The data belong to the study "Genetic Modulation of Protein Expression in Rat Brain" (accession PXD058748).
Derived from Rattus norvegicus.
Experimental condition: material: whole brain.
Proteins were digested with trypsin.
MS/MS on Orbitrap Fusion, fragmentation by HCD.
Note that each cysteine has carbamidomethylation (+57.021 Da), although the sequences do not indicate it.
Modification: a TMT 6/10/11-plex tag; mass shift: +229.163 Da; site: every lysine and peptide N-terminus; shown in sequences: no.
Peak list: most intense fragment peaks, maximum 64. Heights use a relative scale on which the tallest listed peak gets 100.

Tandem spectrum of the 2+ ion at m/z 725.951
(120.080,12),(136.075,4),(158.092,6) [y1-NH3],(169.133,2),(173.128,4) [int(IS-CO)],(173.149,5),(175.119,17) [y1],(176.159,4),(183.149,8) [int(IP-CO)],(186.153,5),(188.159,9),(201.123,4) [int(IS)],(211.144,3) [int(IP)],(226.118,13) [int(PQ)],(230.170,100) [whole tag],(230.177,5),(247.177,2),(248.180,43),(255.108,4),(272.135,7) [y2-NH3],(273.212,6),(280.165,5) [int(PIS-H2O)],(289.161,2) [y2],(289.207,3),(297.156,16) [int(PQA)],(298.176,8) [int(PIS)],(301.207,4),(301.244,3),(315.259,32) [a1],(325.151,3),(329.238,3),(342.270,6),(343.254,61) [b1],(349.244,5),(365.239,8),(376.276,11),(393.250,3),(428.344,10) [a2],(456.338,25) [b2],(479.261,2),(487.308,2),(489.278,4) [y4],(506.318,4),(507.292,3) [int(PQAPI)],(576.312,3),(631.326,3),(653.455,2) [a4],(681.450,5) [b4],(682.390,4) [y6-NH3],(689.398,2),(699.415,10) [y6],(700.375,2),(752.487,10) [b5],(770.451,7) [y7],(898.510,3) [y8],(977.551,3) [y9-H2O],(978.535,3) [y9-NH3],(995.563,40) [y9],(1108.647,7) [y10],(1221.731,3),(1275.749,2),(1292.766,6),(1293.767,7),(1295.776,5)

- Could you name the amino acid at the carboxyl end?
  Arginine, written R.

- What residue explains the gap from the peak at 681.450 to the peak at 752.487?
  That is a gap of 71.037, so it matches alanine (A) (residue mass 71.037).

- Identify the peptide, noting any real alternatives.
  LIPQAPISINR, high